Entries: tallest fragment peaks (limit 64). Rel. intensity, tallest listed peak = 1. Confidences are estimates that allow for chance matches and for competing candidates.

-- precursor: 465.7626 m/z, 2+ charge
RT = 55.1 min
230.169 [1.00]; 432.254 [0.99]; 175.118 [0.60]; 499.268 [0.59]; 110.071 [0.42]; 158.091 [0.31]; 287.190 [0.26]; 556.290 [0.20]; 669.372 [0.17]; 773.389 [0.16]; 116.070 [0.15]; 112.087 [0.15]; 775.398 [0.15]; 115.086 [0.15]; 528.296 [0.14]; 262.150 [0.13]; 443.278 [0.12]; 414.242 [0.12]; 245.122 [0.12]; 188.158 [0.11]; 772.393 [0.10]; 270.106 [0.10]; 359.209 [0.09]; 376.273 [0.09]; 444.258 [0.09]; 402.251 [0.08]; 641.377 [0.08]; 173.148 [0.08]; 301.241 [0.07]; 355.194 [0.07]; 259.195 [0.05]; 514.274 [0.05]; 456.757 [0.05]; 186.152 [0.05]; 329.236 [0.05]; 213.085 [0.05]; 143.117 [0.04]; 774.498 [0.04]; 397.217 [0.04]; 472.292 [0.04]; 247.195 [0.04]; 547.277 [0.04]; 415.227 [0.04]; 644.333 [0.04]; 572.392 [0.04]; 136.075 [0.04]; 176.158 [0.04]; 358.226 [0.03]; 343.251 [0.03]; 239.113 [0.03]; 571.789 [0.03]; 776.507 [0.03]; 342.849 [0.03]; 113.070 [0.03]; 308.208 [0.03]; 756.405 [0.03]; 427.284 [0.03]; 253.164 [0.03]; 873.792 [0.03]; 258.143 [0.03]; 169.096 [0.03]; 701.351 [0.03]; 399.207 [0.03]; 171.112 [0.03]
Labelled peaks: y1 +R at 175.118 | y2 +S at 262.150 | y4 +GL at 432.254 | y5 +D at 547.277 | y6 +P at 644.333 | b1 +[TMT6plex]-G at 287.190 | b3 +PD at 499.268 | b4 +G at 556.290 | b5 +L at 669.372 | b6 +S at 756.405 | y1-NH3 at 158.091 | y2-NH3 at 245.122 | y4-H2O at 414.242 | y4-NH3 at 415.227 | a1 at 259.195 | a4 at 528.296 | a5 at 641.377 | precursor-H2O²⁺ at 456.757 | internal GL-CO at 143.117 | internal GL at 171.112 | internal PD at 213.085 | internal GLS at 258.143 | internal PDG at 270.106 | immonium R-NH3 at 112.087 | whole tag at 230.169
Call: [TMT6plex]-GPDGLSR
Assignment confidence: almost certain, 99%
Elemental formula: C36[13C]4H68N11[15N]O13; Monoisotopic mass: 929.5133 Da; Precursor mass error: -2.9 ppm; Explained intensity: 66%; Bonds covered: 6 of 6; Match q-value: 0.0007

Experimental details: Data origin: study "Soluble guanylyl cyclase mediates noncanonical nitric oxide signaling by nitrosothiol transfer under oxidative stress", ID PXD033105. Species listed for the study: Mus musculus and Rattus norvegicus. Digestion was done with trypsin. Analysis was carried out on Q Exactive HF.